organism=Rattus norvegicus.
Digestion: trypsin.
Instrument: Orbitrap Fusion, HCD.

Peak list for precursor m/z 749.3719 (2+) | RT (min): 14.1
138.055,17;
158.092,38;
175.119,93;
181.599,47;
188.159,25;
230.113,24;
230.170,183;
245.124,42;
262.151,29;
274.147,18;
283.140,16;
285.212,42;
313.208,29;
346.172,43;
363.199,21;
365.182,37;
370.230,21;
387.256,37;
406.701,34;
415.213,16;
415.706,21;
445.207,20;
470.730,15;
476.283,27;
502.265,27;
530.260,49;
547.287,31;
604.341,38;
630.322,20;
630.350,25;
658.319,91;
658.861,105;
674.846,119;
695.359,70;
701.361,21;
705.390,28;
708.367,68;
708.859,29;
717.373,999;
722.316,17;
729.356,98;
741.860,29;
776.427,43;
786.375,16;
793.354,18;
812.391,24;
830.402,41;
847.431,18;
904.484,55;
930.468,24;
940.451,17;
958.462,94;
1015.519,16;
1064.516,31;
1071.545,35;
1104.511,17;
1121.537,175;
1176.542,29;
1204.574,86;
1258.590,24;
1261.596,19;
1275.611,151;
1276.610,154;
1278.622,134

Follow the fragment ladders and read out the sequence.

Precursor m/z = 749.3719, charge = 2+, neutral mass = 1496.729 Da.

y series read C-terminus first; origin at water plus a proton (19.018):
y1 175.119: +156.101 = R
y2 262.151: +87.032 = S
y3 363.199: +101.048 = T
y4 476.283: +113.084 = L/I
y5 604.341: +128.058 = Q
y6 705.390: +101.049 = T
y7 776.427: +71.037 = A
y8 904.484: +128.057 = Q
y9 1064.516: +160.032 = C(+57.02)
y10 1121.537: +57.021 = G
Gap between the last y ion and the whole peptide (MH+): 376.20 = M(+15.99) with the terminal +229.16

Beginning at a proton (1.007), read the b ions from the N-terminus:
b? 722.316: +721.309 = a gap, left open
b? 793.354: +71.038 = A

Peptide matched to the spectrum: (tmt)-M(ox)GC(cam)QATQLTSR, computed mass 1496.728 Da. These steps cannot tell L from I.

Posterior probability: 99%
Peak labels: 158.092 is y1-17, 175.119 is y1, 230.170 is cleaved tag, 245.124 is y2-17, 262.151 is y2, 346.172 is y3-17, 363.199 is y3, 370.230 is b2-64, 476.283 is y4, 530.260 is b3-64, 604.341 is y5, 658.319 is b4-64, 705.390 is y6, 717.373 is prec-64^2, 722.316 is b4, 729.356 is b5-64, 776.427 is y7, 793.354 is b5, 830.402 is b6-64, 904.484 is y8, 958.462 is b7-64, 1064.516 is y9, 1071.545 is b8-64, 1104.511 is y10-17, 1121.537 is y10